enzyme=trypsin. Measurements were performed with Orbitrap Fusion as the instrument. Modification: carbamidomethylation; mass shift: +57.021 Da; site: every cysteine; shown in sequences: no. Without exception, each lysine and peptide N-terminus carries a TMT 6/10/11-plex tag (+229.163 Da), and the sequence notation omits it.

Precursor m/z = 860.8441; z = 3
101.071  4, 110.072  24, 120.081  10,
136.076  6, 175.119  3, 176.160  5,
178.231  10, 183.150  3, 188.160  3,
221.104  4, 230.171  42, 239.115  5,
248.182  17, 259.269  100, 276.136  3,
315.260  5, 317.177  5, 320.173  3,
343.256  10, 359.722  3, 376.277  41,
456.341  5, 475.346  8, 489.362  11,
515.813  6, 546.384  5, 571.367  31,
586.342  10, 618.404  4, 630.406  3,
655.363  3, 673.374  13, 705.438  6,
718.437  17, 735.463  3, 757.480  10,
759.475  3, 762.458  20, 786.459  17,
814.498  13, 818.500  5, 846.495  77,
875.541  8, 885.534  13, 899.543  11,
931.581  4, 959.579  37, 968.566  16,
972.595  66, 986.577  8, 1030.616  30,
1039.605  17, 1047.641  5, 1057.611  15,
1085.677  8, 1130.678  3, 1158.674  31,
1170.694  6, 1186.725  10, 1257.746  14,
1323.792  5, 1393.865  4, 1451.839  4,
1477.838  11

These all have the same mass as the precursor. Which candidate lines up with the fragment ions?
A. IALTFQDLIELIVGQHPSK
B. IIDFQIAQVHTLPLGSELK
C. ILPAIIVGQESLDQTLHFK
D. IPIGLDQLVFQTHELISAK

B

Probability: 99%
Annotated peaks:
101.07  immonium Q
110.07  immonium H
120.08  immonium F
221.10  int. HT-H2O
230.17  cleaved tag
239.12  int. HT
276.14  int. FQ
315.26  a1+
343.26  b1+
376.28  y1+
456.34  b2+
489.36  y2+
571.37  b3+
618.40  y3+
705.44  y4+
718.44  b4+
762.46  y5+
818.50  a5+
846.50  b5+
875.54  y6+
931.58  a6+
959.58  b6+
972.60  y7+
1030.62  b7+
1085.68  y8+
1130.68  a8+
1158.67  b8+
1186.73  y9+
1257.75  b9+
1323.79  y10+
1477.84  b11-H2O+